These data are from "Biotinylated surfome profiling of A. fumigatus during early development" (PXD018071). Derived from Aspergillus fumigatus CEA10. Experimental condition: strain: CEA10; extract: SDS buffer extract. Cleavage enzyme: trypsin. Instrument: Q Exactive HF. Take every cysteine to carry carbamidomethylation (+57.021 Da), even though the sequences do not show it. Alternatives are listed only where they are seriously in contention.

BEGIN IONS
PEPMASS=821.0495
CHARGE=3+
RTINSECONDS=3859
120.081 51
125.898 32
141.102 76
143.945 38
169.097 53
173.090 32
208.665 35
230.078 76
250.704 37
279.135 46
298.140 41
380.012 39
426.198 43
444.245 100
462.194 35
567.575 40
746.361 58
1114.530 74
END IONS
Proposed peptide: DNLTLWTSSEAEPAAESNTPAEK, probability 60%
Peaks accounted for: 230.08: b(2), 298.14: int. AEP, 426.20: b(4)-H2O, 444.25: y(4), 746.36: y(7), 1114.53: y(11)